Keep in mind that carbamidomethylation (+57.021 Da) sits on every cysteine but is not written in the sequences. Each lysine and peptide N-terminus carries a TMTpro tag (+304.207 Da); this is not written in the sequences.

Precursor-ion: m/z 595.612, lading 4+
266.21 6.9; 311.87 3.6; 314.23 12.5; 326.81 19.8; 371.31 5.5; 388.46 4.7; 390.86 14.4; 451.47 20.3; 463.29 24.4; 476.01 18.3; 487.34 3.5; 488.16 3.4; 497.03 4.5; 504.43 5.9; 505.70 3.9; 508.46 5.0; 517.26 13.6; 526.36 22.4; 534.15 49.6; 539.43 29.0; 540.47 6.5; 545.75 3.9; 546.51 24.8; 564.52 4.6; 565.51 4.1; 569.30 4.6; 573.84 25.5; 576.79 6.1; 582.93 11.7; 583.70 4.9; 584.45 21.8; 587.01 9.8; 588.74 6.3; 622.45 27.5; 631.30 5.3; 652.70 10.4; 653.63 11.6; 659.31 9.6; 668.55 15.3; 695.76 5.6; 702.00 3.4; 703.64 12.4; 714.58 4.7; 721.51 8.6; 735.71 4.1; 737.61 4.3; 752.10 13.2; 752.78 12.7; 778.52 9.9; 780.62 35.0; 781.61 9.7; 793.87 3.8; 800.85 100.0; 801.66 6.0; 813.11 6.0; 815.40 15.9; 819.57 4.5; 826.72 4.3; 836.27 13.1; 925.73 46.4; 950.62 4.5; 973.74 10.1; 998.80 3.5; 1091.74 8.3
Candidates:
* SFLQPPKPLSSLSTLR: 90%
PTMs: only the fixed ones; Share of listed intensity explained: 34%; Backbone bonds with an ion: 6 of 15; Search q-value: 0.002; From protein: SLAIN motif-containing protein 1 (SLAIN1, Q8ND83); Species: Homo sapiens
Annotated peaks:
- 371.31: y3-H2O
- 487.34: y9²⁺
- 534.15: y12³⁺
- 539.43: b2
- 540.47: b2 iso1
- 703.64: y10²⁺
- 752.10: y11²⁺
- 752.78: b8²⁺
- 780.62: b4
- 781.61: b4 iso1
- 800.85: y12²⁺
- 973.74: y9

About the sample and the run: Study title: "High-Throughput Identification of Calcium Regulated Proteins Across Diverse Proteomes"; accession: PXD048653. Origin (species): Homo sapiens. Sample details: strain: HEK293T; material: cell lysate, soluble fraction after heating; treatment: thermal gradient 42-62 °C (PISA). The digest was prepared with trypsin. Instrument and fragmentation method: Orbitrap Eclipse, CID. Fragment masses are of low resolution, good to about 0.5 m/z.